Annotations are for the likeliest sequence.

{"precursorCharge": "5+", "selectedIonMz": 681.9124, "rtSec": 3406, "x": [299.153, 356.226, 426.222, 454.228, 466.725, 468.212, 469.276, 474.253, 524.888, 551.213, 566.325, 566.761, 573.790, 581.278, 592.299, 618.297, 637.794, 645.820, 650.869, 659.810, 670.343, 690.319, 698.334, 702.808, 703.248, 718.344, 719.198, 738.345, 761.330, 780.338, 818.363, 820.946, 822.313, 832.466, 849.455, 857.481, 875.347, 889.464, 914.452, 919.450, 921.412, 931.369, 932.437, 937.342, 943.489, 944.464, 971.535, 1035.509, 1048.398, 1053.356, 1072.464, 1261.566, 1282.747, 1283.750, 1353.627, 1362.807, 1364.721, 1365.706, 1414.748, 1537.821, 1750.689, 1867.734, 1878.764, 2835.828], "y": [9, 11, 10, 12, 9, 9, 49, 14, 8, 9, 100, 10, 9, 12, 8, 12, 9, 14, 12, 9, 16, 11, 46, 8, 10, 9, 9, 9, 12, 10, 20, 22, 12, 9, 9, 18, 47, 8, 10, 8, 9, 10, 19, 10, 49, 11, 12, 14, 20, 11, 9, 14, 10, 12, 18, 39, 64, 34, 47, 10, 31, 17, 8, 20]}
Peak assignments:
469.276: y4+
566.325: y5+
857.481: y7+
971.535: y8+
1414.748: y12+
698.334: b6+
932.437: b8+
466.725: b8++
702.808: b12++
875.347: b15++
1878.764: b16+
454.228: b4-H2O+
914.452: b8-H2O+
931.369: b16-NH3++
356.226: int. KLN
Shortlist:
  [Acetyl]-TEKAPEPHVEEDDDDELDSKLNYKPPPQK, probable
Intensity explained: 36%; Cleavages seen: 10 of 28; Protein: Rho GDP-dissociation inhibitor 2 (ARHGDIB, P52566); Taxon: Homo sapiens; Neutral mass: 3404.526 Da; Stretches of unproven order: T1-E6, P7-H8, V9-D12, D18-L21, Y23-K24, P26-K29

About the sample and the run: The sample was sourced from Homo sapiens. Sample details: material: esophageal biopsy. Proteins were cut into peptides with trypsin. Measurements were performed with timsTOF Pro 2 as the instrument.